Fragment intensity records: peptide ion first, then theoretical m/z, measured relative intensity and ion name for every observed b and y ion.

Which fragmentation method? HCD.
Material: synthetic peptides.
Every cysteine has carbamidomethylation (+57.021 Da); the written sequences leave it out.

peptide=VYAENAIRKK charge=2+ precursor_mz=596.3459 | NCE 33
(929.553 999) = y8
(546.812 470) = y9^2
(263.139 400) = b2
(858.516 380) = y7
(729.473 370) = y6
(465.280 320) = y8^2
(615.430 150) = y5
(1092.616 140) = y9
(334.176 120) = b3
(544.393 110) = y4
(431.309 100) = y3
(147.113 70) = y1
(1045.579 70) = b9
(429.761 60) = y7^2
(275.208 40) = y2
(365.240 30) = y6^2
(917.484 30) = b8
(463.219 20) = b4
(648.299 20) = b6

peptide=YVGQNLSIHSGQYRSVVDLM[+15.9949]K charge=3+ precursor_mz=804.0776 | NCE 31
(263.139 999) = b2
(1074.547 963) = y19^2
(868.443 820) = y15^2
(407.232 678) = y3
(768.385 678) = y13^2
(147.113 464) = y1
(294.148 428) = y2
(982.007 357) = y17^2
(1002.500 357) = b18^2
(924.985 321) = y16^2
(699.856 285) = y12^2
(522.259 250) = y4
(824.927 250) = y14^2
(1398.705 250) = y12
(320.160 214) = b3
(656.340 143) = y11^2
(1535.763 143) = y13
(448.219 107) = b4
(562.262 107) = b5
(621.328 107) = y5
(675.346 107) = b6
(1311.673 107) = y11
(762.378 71) = b7
(807.428 71) = y7
(895.453 71) = b16^2
(1012.521 71) = b9
(1046.036 71) = y18^2
(1059.042 71) = b19^2
(1124.081 71) = y20^2

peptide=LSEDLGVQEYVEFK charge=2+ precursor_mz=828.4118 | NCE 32
(1098.547 999) = y9
(201.123 539) = b2
(294.181 539) = y2
(445.193 519) = b4
(942.457 440) = y7
(423.224 330) = y3
(522.292 330) = y4
(685.356 310) = y5
(814.398 300) = y6
(1041.525 250) = y8
(1211.631 230) = y10
(1326.658 220) = y11
(147.113 210) = y1
(615.298 100) = b6
(1455.700 90) = y12
(1542.732 70) = y13
(330.166 60) = b3
(558.277 50) = b5
(1134.531 30) = b10

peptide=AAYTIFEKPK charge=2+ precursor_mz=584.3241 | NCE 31
(648.372 999) = y5
(862.503 729) = y7
(761.456 659) = y6
(147.113 619) = y1
(244.166 579) = y2
(513.287 559) = y8^2
(407.193 290) = b4
(372.261 280) = y3
(1025.567 260) = y8
(306.145 240) = b3
(143.081 230) = b2
(501.303 220) = y4
(548.805 140) = y9^2
(431.755 110) = y7^2
(381.231 50) = y6^2
(520.277 50) = b5
(1021.535 50) = b9
(1096.604 40) = y9

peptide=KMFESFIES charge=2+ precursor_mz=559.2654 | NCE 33
(770.354 999) = b6
(106.050 657) = y1
(883.438 500) = b7
(623.286 250) = b5
(235.092 197) = y2
(407.211 92) = b3
(1012.481 92) = b8
(536.254 79) = b4
(442.223 66) = b7^2

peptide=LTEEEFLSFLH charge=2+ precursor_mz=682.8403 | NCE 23
(503.261 999) = y4
(1150.542 859) = y9
(215.139 819) = b2
(763.414 619) = y6
(892.456 619) = y7
(616.345 559) = y5
(1021.499 549) = y8
(156.077 400) = y1
(1251.589 390) = y10
(626.298 280) = y10^2
(416.229 270) = y3
(473.224 250) = b4
(575.774 200) = y9^2
(602.267 180) = b5
(269.161 170) = y2

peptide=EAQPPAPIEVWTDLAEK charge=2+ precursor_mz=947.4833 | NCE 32
(783.414 999) = y14^2
(1300.678 180) = y11
(1565.821 140) = y14
(862.430 100) = y7
(1468.768 100) = y13
(460.277 80) = y4
(650.843 80) = y11^2
(329.146 70) = b3
(147.113 60) = y1
(276.155 60) = y2
(347.193 60) = y3
(1090.542 60) = y9
(676.351 50) = y6
(961.499 50) = y8
(734.888 40) = y13^2
(575.304 30) = y5
(1371.715 30) = y12
(201.087 20) = b2
(594.288 20) = b6
(686.361 20) = y12^2
(1203.626 20) = y10
(426.198 10) = b4

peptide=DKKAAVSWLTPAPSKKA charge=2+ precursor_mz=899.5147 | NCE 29
(698.420 999) = y7
(1185.663 999) = y11
(613.367 777) = b6
(530.330 666) = y5
(777.954 666) = y15^2
(799.467 555) = y8
(842.001 555) = y16^2
(854.991 555) = b16^2
(514.298 444) = b5
(912.551 444) = y9
(1098.631 444) = y10
(1100.610 444) = b10
(218.150 333) = y2
(372.224 333) = b3
(443.261 333) = b4
(999.562 333) = b9
(1268.700 333) = b12
(1284.731 333) = y12
(1355.768 333) = y13
(1426.805 333) = y14
(244.129 222) = b2
(700.399 222) = b7
(790.943 222) = b15^2
(886.478 222) = b8

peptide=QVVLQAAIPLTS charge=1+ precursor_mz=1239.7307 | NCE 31
(710.420 999) = b7
(639.382 470) = b6
(327.203 430) = b3
(440.287 370) = b4
(417.234 310) = y4
(228.134 270) = b2
(823.504 250) = b8
(568.345 240) = b5
(530.318 80) = y5

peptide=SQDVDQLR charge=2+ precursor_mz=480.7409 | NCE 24
(745.384 999) = y6
(216.098 390) = b2
(531.289 260) = y4
(630.357 200) = y5
(331.125 160) = b3
(416.262 70) = y3
(175.119 40) = y1
(437.225 40) = y7^2
(288.203 30) = y2
(430.193 30) = b4

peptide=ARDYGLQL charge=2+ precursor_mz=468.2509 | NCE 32
(563.257 999) = b5
(676.341 869) = b6
(804.400 320) = b7
(132.102 260) = y1
(343.172 60) = b3
(260.160 50) = y2
(506.236 40) = b4
(228.146 30) = b2
(338.674 30) = b6^2

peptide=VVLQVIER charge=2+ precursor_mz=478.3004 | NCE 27
(757.457 999) = y6
(516.314 460) = y4
(199.144 450) = b2
(644.373 430) = y5
(417.246 180) = y3
(379.232 160) = y6^2
(175.119 140) = y1
(856.525 100) = y7
(312.228 60) = b3
(304.162 50) = y2
(440.287 30) = b4
(322.690 10) = y5^2
(539.355 10) = b5

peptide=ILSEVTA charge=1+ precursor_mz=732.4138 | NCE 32
(227.175 999) = b2
(443.250 659) = b4
(314.207 450) = b3
(191.103 410) = y2
(290.171 180) = y3
(542.318 160) = b5
(643.366 60) = b6
(419.214 20) = y4
(619.330 20) = y6